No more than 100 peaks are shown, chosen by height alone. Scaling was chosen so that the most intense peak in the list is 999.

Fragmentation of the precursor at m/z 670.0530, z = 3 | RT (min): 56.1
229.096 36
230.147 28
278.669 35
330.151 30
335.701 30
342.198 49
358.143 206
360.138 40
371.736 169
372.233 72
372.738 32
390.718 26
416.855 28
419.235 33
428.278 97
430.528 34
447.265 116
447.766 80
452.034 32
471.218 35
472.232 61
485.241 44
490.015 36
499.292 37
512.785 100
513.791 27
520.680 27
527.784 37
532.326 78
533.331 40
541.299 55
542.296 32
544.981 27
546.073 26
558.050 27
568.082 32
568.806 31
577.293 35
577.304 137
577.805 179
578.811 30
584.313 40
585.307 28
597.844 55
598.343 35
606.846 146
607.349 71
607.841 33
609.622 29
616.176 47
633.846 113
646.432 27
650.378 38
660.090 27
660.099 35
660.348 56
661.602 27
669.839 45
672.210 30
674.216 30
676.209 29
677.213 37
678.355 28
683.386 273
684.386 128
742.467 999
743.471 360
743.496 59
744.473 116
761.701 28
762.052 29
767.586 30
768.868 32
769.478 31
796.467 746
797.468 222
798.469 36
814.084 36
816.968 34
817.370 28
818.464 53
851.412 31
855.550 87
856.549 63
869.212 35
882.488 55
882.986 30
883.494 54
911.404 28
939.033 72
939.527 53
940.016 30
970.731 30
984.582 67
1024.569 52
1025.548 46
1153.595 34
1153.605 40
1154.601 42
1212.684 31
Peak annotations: 532.326 (y4) | 742.467 (y6 +PI) | 371.736 (y6^2) | 855.550 (y7 +L) | 428.278 (y7^2) | 984.582 (y8 +E) | 1212.684 (y10 +PM) | 606.846 (y10^2) | 485.241 (b4) | 584.313 (b5 +V) | 683.386 (b6 +V) | 342.198 (b6^2) | 796.467 (b7 +L) | 447.265 (b8^2 +P) | 1024.569 (b9 +M) | 512.785 (b9^2) | 1153.605 (b10 +E) | 577.304 (b10^2) | 633.846 (b11^2 +L) | 816.968 (b14^2 +PIR) | 882.488 (b15^2 +M) | 939.033 (b16^2 +L) | 597.844 (y10-H2O^2) | 358.143 (int. PME) | 447.766 (b8^2+i) | 533.331 (y4+i) | 577.805 (b10^2+i) | 598.343 (y10-H2O^2+i) | 607.349 (y10^2+i) | 684.386 (b6+i) | 743.471 (y6+i) | 744.473 (y6+2i) | 797.468 (b7+i) | 798.469 (b7+2i) | 856.549 (y7+i) | 882.986 (b15^2+i) | 883.494 (b15^2+2i) | 1154.601 (b10+i)
Proposed sequence: VDNRVVLPMELPIRMLI (confidence 0.99)
Chemical formula: C90H158N24O23S2 | Precursor mass error: -0.1 ppm | Matched intensity: 71% | Bond coverage: 12 of 16 | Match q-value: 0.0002 | Observed mass: 2007.137 Da | Residues whose order the peaks leave open: V1-R4, P12-I13

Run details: The analysed material came from Mus musculus. Protease treatment was omitted before the peptides were measured. Instrument = timsTOF HT.